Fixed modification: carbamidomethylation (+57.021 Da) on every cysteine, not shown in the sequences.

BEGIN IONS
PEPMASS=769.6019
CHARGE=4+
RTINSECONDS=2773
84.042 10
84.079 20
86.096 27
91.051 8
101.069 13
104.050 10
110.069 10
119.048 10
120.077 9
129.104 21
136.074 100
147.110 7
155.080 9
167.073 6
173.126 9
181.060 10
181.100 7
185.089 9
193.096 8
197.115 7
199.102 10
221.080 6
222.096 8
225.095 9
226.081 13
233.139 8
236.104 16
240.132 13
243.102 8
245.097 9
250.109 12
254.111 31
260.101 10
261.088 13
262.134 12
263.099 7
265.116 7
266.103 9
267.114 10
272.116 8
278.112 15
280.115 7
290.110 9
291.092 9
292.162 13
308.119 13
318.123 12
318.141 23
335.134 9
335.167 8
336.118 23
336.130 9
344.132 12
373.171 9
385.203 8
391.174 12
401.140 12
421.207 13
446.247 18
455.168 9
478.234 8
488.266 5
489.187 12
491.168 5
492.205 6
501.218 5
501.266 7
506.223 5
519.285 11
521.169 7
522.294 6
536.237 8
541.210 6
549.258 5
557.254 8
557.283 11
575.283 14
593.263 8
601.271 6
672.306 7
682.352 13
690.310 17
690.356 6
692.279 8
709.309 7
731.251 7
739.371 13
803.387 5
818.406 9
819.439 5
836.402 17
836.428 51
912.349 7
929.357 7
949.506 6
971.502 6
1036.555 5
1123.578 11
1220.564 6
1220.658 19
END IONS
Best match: DGYMQNGYYGSLQNYTPSSLPGYKEDK
Certainty: probable
PTMs: none; Chemical formula: C136H195N33O47S; Precursor mass error: +5.9 ppm; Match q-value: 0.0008; From protein: Catalase (katA, P77872); Position in protein: 369-395; Protein's organism: Helicobacter pylori; Measured neutral mass: 3074.378 Da
Peak assignments: 86.096 = imm(L/I), 129.104 = y1-H2O, 136.074 = imm(Y), 336.118 = b3, 373.171 = y3-H2O, 446.247 = internal PGYK, 478.234 = internal GYKE, 501.266 = y4-H2O, 519.285 = y4, 682.352 = y5, 739.371 = y6, 818.406 = y7-H2O, 836.428 = y7, 929.357 = b8, 949.506 = y8, 1036.555 = y9, 1123.578 = y10

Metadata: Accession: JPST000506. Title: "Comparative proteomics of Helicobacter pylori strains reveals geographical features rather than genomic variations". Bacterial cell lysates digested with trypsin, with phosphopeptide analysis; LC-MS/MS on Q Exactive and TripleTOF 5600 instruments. Experimental condition: organism: Helicobacter pylori. Digestion: trypsin.